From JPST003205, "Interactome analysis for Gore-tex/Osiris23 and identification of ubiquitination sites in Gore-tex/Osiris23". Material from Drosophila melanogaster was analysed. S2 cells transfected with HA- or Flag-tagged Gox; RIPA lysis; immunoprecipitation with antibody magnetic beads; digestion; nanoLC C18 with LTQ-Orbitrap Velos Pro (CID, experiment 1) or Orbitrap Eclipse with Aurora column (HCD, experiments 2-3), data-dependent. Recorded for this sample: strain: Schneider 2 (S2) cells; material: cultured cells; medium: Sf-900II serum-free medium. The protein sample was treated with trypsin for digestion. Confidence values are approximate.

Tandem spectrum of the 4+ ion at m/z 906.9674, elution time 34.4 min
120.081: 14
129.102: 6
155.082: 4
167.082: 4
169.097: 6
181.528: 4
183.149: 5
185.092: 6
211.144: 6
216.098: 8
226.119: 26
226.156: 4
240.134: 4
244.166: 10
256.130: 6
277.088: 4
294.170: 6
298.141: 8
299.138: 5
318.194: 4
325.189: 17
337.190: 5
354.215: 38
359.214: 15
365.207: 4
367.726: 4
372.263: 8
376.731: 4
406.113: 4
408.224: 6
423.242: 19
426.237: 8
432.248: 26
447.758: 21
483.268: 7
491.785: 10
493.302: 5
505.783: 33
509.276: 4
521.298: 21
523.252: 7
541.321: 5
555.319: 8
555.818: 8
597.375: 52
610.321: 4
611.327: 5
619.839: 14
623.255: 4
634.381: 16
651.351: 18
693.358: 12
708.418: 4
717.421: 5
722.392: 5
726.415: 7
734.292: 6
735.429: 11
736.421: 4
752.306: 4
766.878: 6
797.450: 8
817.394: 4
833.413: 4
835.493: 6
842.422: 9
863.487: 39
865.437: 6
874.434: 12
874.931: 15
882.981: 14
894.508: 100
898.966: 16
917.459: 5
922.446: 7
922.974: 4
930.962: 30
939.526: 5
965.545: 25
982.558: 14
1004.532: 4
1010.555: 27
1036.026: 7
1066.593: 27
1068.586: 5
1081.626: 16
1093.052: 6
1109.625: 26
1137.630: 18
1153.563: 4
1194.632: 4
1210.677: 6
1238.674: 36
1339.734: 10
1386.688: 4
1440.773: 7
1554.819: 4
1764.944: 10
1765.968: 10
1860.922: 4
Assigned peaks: 894.508 (y8), 597.375 (y5), 863.487 (b8), 354.215 (PQK internal), 1238.674 (b11), 505.783 (b9 2+), 930.962 (b16 2+), 1010.555 (b9), 1066.593 (y10), 432.248 (b8 2+), 1109.625 (b10), 226.119 (PQ internal), 965.545 (y9), 521.298 (b5), 447.758 (y8 2+), 423.242 (b8-H2O 2+), 1137.630 (y11), 651.351 (PAEPQK internal), 325.189 (NLP internal), 1081.626 (a10), 634.381 (b6), 359.214 (b7-H2O 2+), 120.081 (immonium F), 619.839 (b11 2+), 882.981 (y17 2+), 982.558 (a9), 693.358 (b12 2+), 735.429 (b7), 244.166 (y2), 1339.734 (y13), 1764.944 (y17), 797.450 (y7), 426.237 (TNLP internal), 555.818 (b10 2+ 13C), 298.141 (PAE internal), 372.263 (y3), 555.319 (b10 2+), 216.098 (TN internal), 1036.026 (b18 2+), 726.415 (y6), 1440.773 (y14), 523.252 (PAEPQ internal), 922.446 (b16-NH3 2+), 169.097 (AP internal), 1210.677 (a11), 766.878 (b13 2+), 211.144 (LP internal), 129.102 (y1-H2O), 835.493 (a8), 1093.052 (b19 2+), 294.170 (b2), 611.327 (b11-NH3 2+), 717.421 (b7-H2O), 493.302 (a5), 183.149 (LP-CO internal), 939.526 (y18 2+), 226.156 (y2-H2O), 277.088 (EM[+15.9949] internal), 817.394 (b14 2+), 1554.819 (y15), 1860.922 (b16), 365.207 (b3), 240.134 (APA internal)
Possible sequences:
* RHAGVLTQFVEM[+15.9949]M[+15.9949]TNLPLNTTTATAPAEPQKPK: high
Elemental formula: C157H258N44O50S2 | Calculated mass: 3623.8440 Da | Intensity explained: 81% | Neutral mass: 3623.840 Da | Residues whose order the peaks leave open: R1-H2, G4-V5, P17-L18, P29-Q30, P32-K33